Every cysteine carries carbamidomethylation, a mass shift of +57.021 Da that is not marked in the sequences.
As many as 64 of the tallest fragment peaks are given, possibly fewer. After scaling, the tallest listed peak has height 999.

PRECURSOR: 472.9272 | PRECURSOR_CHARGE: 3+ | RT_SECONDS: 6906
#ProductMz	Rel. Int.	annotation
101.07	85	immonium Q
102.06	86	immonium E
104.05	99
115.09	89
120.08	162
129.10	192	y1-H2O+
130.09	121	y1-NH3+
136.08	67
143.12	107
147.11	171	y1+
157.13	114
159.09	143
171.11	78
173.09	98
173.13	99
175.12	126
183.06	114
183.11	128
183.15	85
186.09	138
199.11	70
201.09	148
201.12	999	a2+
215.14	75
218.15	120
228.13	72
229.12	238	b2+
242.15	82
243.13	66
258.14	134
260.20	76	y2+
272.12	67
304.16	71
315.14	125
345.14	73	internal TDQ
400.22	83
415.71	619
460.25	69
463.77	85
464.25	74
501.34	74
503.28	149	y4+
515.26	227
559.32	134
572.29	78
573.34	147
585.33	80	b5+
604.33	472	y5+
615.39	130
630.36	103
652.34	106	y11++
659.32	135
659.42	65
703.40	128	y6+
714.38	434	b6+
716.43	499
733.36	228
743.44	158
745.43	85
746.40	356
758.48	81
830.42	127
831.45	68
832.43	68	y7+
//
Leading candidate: LDRVTEVTDQLK (0.99)
Chemical formula: C60H105N17O22; Explained intensity: 36%; Bond coverage: 8 of 11; Measured neutral mass: 1415.760 Da

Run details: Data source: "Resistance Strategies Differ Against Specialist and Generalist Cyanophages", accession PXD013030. Sample details: organism: Synechococcus; treatment: cyanophage infection. Peptides were produced with trypsin as the protease. Which instrument and fragmentation? Q Exactive and HCD.